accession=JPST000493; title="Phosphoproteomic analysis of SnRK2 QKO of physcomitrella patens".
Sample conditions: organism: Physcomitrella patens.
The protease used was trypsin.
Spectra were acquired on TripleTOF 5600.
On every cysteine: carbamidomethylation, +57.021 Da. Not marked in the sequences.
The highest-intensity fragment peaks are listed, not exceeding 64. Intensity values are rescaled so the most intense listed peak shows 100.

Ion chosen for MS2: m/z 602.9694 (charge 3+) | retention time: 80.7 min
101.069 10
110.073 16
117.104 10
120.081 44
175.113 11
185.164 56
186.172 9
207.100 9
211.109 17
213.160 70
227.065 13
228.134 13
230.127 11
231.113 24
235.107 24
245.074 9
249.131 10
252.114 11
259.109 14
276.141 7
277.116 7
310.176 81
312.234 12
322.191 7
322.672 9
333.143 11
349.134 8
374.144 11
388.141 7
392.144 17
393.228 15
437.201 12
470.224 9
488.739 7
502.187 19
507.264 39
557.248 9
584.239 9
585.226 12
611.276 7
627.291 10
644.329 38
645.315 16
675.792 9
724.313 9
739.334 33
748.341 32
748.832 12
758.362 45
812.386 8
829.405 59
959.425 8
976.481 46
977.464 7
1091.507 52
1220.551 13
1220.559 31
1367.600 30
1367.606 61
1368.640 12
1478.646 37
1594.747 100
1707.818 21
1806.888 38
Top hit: VLVQFEDFANHNAFR
Confidence: 0.99
Could also be: none found
Modified residues: none
Formula: C83H119N23O23
Explained intensity: 64%
Backbone bonds with an ion: 13 of 14
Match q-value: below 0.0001
Neutral mass: 1805.886 Da
Stretches of unproven order: F14-R15
Labelled peaks:
m/z 322.191: y2
m/z 393.228: y3
m/z 507.264: y4
m/z 644.329: y5
m/z 322.672: y5++
m/z 758.362: y6
m/z 829.405: y7
m/z 976.481: y8
m/z 488.739: y8++
m/z 1091.507: y9
m/z 1220.551: y10
m/z 1367.606: y11
m/z 748.341: y12++
m/z 1594.747: y13
m/z 1707.818: y14
m/z 213.160: b2
m/z 312.234: b3
m/z 627.291: y5-NH3
m/z 812.386: y7-NH3
m/z 675.792: y11-NH3++
m/z 1478.646: y12-NH3
m/z 739.334: y12-H2O++
m/z 185.164: a2
m/z 1806.888: prec
m/z 228.134: int VQ
m/z 392.144: int FED
m/z 110.073: immonium H
m/z 120.081: immonium F